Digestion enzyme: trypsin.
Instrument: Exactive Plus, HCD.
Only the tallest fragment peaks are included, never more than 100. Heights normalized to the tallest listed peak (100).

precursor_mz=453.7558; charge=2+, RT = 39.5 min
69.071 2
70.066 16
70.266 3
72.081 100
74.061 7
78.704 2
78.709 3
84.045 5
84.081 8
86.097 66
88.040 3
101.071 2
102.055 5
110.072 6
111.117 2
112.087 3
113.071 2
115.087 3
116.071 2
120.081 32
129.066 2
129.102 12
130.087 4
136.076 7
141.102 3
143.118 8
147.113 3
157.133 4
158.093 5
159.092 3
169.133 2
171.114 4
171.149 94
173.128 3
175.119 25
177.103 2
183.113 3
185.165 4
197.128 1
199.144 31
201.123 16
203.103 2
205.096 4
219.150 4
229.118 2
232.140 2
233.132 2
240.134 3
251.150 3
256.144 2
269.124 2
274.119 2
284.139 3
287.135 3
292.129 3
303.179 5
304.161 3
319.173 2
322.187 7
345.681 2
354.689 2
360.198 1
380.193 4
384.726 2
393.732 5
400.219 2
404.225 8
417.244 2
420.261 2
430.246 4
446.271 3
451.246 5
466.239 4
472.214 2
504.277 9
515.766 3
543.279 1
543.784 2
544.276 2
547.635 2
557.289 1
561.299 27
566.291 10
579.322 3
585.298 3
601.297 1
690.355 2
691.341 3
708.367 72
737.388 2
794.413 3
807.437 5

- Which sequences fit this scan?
  1) VVFGSIER | 99%

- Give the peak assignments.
  imm. V = 72.081 | a2 = 171.149 | y6 = 708.367 | imm. L/I = 86.097 | imm. F = 120.081 | b2 = 199.144 | y5 = 561.299 | y1 = 175.119 | internal SI = 201.123 | y4 = 504.277 | y7++ = 404.225 | imm. E-H2O = 84.045 | imm. E = 102.055 | y1-NH3 = 158.093 | y7 = 807.437 | internal FG = 205.096 | imm. R-NH3 = 112.087 | y2 = 304.161 | y6-NH3 = 691.341 | internal SI-CO = 173.128 | internal SI-H2O = 183.113 | y2-NH3 = 287.135 | internal FGS = 292.129 | internal FG-CO = 177.103 | y6-H2O = 690.355 | y3 = 417.244 | y5-NH3 = 544.276 | y6-H2O++ = 345.681 | y6++ = 354.689 | y3-NH3 = 400.219 | internal FGS-H2O = 274.119

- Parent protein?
  Threonine--tRNA ligase (thrS, Q2RHM9), residues 510 to 517; the same sequence is also encoded elsewhere (other genes: 1).

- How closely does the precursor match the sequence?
  By calculation the m/z is 453.7558, which means an error of 0.0 ppm.

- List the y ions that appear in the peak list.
  y1, y2, y3, y4, y5, y6 and y7.